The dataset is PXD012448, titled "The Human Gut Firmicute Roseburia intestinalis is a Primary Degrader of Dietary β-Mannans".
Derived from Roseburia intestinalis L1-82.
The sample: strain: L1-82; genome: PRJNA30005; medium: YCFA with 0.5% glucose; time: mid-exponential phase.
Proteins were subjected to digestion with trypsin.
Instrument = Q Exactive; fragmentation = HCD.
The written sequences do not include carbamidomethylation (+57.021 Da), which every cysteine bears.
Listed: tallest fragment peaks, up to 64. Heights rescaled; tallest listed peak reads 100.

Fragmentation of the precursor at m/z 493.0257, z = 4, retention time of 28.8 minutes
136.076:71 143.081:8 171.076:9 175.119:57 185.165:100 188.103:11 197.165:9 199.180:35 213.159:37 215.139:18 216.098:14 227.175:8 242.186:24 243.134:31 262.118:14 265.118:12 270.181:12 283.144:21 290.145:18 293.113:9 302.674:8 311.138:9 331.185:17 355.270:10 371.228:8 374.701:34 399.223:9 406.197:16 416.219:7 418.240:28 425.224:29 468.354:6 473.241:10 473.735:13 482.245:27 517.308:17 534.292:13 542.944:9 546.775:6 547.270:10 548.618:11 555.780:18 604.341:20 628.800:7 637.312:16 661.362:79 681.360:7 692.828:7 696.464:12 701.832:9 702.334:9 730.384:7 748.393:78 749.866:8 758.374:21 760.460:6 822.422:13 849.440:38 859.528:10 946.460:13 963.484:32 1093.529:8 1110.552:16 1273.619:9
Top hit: VLIKLEYFNTSGSVKDR
Probability correct: 99%
PTMs: none | Elemental formula: C89H145N23O27 | Calculated mass: 1968.0680 Da | Precursor mass error: +2.9 ppm | Intensity explained: 95% | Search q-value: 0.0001 | Observed mass: 1968.074 Da | Order taken from the database: V1-L2
Peak identities: 175.119 y1 +R, 290.145 y2 +D, 418.240 y3 +K, 517.308 y4 +V, 604.341 y5 +S, 302.674 y5 2+, 661.362 y6 +G, 331.185 y6 2+, 748.393 y7 +S, 374.701 y7 2+, 849.440 y8 +T, 425.224 y8 2+, 963.484 y9 +N, 482.245 y9 2+, 1110.552 y10 +F, 555.780 y10 2+, 1273.619 y11 +Y, 637.312 y11 2+, 701.832 y12 2+ +E, 758.374 y13 2+ +L, 822.422 y14 2+ +K, 548.618 y14 3+, 213.159 b2 +VL, 696.464 b6, 859.528 b7 +Y, 730.384 y7-H2O, 416.219 y8-H2O 2+, 946.460 y9-NH3, 473.241 y9-H2O 2+, 473.735 y9-NH3 2+, 1093.529 y10-NH3, 546.775 y10-H2O 2+, 547.270 y10-NH3 2+, 628.800 y11-NH3 2+, 692.828 y12-H2O 2+, 749.866 y13-NH3 2+, 185.165 a2, 188.103 int NT-CO, 199.180 int LI-CO, 215.139 int LE-CO, 216.098 int NT, 227.175 int LI, 242.186 int IK, 243.134 int LE, 262.118 int FN, 265.118 int EY-CO, 283.144 int YF-CO, 293.113 int EY, 311.138 int YF, 355.270 int LIK, 371.228 int KLE, 406.197 int LEY, 468.354 int LIKL, 534.292 int KLEY, 136.076 immonium Y, 702.334 y12 2+ M+1